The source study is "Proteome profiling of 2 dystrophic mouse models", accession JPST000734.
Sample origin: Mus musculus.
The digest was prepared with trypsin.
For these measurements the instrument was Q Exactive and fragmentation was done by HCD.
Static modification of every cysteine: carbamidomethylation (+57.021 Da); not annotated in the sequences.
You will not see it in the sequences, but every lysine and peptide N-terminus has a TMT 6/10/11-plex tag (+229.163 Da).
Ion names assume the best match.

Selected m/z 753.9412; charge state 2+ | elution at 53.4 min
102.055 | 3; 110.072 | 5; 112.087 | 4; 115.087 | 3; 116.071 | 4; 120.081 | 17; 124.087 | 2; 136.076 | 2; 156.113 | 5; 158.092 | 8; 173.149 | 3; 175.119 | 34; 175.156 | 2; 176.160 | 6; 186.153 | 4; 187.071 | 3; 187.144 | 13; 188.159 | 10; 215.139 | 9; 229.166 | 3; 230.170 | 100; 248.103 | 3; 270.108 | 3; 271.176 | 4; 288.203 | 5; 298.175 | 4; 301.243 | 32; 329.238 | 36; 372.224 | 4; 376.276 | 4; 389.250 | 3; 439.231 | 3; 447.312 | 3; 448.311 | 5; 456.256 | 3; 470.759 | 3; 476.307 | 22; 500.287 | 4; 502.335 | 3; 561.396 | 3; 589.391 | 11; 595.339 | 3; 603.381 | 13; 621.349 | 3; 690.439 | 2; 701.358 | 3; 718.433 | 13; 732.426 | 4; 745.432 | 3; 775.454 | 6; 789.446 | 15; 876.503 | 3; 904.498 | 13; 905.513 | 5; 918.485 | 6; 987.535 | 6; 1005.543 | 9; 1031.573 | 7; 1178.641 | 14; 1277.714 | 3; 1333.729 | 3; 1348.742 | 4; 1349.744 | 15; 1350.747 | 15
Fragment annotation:
175.119: y1
288.203: y2
389.250: y3
502.335: y4
603.381: y5
732.426: y6
789.446: y7
918.485: y8
1031.573: y9
1178.641: y10
329.238: b1
476.307: b2
589.391: b3
718.433: b4
775.454: b5
904.498: b6
1005.543: b7
158.092: y1-NH3
271.176: y2-NH3
372.224: y3-NH3
987.535: b7-H2O
301.243: a1
448.311: a2
561.396: a3
690.439: a4
876.503: a6
745.432: p-NH3 2+
187.071: EG internal
187.144: TI-CO internal
215.139: TI internal
102.055: imm(E)
112.087: imm(R-NH3)
120.081: imm(F)
230.170: whole tag
Plausible peptides:
#1 VFLEGETITLR | confident
Modified residues: only the fixed ones
Monoisotopic mass: 1505.8656 Da
Matched intensity: 76%
Neutral mass: 1505.868 Da
Stretches of unproven order: none